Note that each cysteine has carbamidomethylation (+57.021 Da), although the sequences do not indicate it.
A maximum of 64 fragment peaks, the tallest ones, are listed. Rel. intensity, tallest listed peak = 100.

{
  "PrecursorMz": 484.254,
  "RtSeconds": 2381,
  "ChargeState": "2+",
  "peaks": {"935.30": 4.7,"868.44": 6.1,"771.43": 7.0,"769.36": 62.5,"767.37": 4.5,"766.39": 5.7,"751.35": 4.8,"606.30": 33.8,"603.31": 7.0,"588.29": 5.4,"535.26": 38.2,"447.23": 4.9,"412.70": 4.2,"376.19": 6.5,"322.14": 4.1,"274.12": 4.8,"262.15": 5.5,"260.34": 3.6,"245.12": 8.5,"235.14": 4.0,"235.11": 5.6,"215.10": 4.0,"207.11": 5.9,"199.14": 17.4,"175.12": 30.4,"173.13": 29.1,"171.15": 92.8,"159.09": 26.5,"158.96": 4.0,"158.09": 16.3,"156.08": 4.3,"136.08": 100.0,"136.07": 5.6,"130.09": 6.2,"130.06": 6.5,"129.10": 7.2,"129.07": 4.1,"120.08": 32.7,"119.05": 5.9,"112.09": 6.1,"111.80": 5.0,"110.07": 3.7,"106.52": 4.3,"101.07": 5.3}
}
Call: VVYASWSR (0.99)
Modified residues: none; Chemical formula: C45H66N12O12; Share of listed intensity explained: 73%; Neutral mass: 966.493 Da
Assignments: 112.09 imm R-NH3 | 136.08 imm Y | 158.09 y1-NH3 | 159.09 imm W | 171.15 a2 | 175.12 y1 | 199.14 b2 | 207.11 internal-YA-CO | 235.11 internal-YA | 245.12 y2-NH3 | 262.15 y2 | 274.12 internal-SW | 322.14 internal-YAS | 535.26 y4 | 588.29 y5-H2O | 606.30 y5 | 751.35 y6-H2O | 769.36 y6 | 868.44 y7

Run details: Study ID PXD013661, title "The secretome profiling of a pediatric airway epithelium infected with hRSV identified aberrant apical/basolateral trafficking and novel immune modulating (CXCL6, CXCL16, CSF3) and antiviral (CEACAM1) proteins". This sample is of Homo sapiens origin. Secretome of well-differentiated pediatric bronchial epithelial cultures was profiled after hRSV infection or mock infection. Apical and basolateral secretions were collected at 96 hours post-infection from cultures of three donors and compared by label-free proteomics. Recorded for this sample: material: well-differentiated pediatric bronchial epithelial cell culture secretome; time: 96 hours post-infection. The proteins underwent trypsin digestion. Instrument: Q Exactive; fragmentation: HCD.